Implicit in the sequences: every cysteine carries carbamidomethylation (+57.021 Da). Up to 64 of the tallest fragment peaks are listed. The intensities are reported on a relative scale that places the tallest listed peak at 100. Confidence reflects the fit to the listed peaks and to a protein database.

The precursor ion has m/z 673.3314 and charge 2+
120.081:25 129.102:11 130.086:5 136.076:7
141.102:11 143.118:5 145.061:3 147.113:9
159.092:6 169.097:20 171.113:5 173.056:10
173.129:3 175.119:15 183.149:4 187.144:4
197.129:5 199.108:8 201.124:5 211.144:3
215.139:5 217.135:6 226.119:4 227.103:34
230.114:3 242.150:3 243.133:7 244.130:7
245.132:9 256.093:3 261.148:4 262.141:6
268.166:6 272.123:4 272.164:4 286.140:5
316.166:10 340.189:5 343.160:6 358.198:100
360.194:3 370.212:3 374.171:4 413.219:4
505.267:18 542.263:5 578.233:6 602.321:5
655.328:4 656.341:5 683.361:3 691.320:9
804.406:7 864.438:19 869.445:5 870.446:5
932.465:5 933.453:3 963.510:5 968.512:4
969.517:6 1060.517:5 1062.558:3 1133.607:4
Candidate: [+43.0058]-ELGAQLIENCR
Match confidence: about even, 40%
Not ruled out: other (about even, 60%)
Annotation: y1 175.12, b1 173.06, y5 691.32, y6 804.41, y4 578.23, b3 343.16, b2 286.14, y7 932.47, y9 1060.52, b5 542.26, b6 655.33, a1 145.06

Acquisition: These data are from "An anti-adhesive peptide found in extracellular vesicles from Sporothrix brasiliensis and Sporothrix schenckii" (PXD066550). Source organism: Sporothrix sp. Digestion protease: trypsin. Instrument: Orbitrap Exploris 480, HCD.